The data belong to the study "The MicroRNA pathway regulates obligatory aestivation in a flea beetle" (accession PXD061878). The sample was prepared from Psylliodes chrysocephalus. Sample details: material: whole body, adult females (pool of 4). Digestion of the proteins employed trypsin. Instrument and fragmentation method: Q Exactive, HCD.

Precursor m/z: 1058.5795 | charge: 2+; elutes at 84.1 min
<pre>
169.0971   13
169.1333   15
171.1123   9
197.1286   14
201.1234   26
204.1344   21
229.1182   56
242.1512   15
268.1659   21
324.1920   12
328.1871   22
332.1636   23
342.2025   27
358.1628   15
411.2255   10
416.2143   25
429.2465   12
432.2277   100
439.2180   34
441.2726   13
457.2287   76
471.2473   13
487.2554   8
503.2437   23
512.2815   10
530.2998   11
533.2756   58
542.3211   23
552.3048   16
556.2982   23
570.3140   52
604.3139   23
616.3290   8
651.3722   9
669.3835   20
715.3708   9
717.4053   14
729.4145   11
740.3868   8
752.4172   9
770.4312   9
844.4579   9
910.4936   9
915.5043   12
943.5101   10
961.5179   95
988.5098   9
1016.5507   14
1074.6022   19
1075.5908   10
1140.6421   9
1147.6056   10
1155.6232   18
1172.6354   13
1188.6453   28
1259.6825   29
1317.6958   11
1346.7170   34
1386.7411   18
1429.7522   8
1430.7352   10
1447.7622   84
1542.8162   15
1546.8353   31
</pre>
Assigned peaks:
m/z 201.1234: a(2)
m/z 204.1344: y(2)
m/z 229.1182: b(2)
m/z 324.1920: b(3)-H2O
m/z 328.1871: internal-VID
m/z 342.2025: b(3)
m/z 429.2465: internal-PFLA
m/z 432.2277: y(4)
m/z 439.2180: b(4)-H2O
m/z 441.2726: internal-VIDL
m/z 457.2287: b(4)
m/z 530.2998: internal-PFLAT
m/z 533.2756: y(5)
m/z 542.3211: a(5)
m/z 552.3048: b(5)-H2O
m/z 570.3140: b(5)
m/z 604.3139: y(6)
m/z 651.3722: b(6)-H2O
m/z 669.3835: b(6)
m/z 752.4172: b(7)-H2O
m/z 770.4312: b(7)
m/z 910.4936: b(9)-H2O
m/z 943.5101: y(9)-H2O
m/z 961.5179: y(9)
m/z 1074.6022: y(10)
m/z 1155.6232: b(11)
m/z 1188.6453: y(11)
m/z 1259.6825: y(12)
m/z 1346.7170: y(13)
m/z 1429.7522: y(14)-H2O
m/z 1430.7352: y(14)-NH3
m/z 1447.7622: y(14)
m/z 1546.8353: y(15)
Peptide candidates:
- EVIDLVTSANLPFLATPMGK, probability 90%
Molecular formula: C96H158N22O29S; Calculated monoisotopic mass: 2115.1286 Da; Precursor error: +7.5 ppm; Matched intensity: 71%; Bonds covered: 14 of 19; Species: Psylliodes chrysocephalus; Residues the ladder does not order: E1-V2, P12-L14, P17-M18, G19-K20